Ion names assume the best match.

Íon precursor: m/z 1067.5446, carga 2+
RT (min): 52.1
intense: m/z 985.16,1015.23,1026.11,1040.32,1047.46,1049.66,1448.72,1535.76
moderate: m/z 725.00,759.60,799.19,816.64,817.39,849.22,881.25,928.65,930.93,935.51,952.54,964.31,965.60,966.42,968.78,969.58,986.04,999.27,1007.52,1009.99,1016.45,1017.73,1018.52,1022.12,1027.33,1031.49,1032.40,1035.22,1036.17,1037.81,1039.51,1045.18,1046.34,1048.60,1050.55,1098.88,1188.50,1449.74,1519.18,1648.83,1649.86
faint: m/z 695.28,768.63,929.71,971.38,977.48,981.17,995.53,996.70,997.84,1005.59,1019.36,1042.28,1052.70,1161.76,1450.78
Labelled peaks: 695.28 -> y6, 952.54 -> y8, 1188.50 -> y10, 1448.72 -> y12, 725.00 -> y12++, 1535.76 -> y13, 768.63 -> y13++, 1648.83 -> y14, 1009.99 -> y18++, 935.51 -> y8-NH3, 1449.74 -> y12 isotope, 1649.86 -> y14 isotope
Suggested sequence: DSAVLLSPYHVQEQGTYVK
ID confidence: 50%
Other candidates: DSAVILSPYHVQEQGTYVK (50%)
I/L variants: identical fragment masses.

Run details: Digestion enzyme: trypsin. Precursors were fragmented using CID. Fragment masses are of low resolution, good to about 0.5 m/z.